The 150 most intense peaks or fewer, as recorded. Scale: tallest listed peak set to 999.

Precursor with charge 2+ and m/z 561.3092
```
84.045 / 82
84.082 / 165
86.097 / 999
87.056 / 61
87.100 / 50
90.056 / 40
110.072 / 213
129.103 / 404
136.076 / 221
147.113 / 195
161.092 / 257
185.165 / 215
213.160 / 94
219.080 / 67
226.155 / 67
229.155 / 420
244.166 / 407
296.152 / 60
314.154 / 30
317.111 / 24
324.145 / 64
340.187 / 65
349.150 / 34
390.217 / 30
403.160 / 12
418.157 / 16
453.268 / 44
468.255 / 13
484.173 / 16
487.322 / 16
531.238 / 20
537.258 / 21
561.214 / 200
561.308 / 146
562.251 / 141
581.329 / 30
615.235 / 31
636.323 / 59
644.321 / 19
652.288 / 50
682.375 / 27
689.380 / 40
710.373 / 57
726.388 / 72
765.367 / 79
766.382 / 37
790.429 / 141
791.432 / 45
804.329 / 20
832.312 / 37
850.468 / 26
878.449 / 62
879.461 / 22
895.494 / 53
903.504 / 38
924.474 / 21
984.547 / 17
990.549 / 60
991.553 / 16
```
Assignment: HWNVDLIPK - firm, 99%
Formula: C53H80N14O13
Matched intensity: 51%
Bonds covered: 7 of 8
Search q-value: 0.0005
Protein: Rab GDP dissociation inhibitor (PF3D7_1242800, Q8I501)
Location: 70-78
Taxon: Plasmodium falciparum
Annotated peaks: [(147.113, "y1"), (244.166, "y2"), (984.547, "y8"), (324.145, "b2"), (537.258, "b4"), (652.288, "b5"), (765.367, "b6"), (878.449, "b7"), (129.103, "y1-H2O"), (226.155, "y2-H2O"), (296.152, "a2"), (561.308, "precursor++"), (84.082, "imm K-NH3"), (86.097, "imm L/I"), (87.056, "imm N"), (110.072, "imm H"), (87.100, "imm L/I iso1")]

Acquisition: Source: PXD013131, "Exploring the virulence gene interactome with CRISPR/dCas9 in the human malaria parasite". organism=Plasmodium falciparum 3D7. Recorded for this sample: strain: 3D7. Enzyme: trypsin. Which instrument and fragmentation? Q Exactive HF-X and HCD.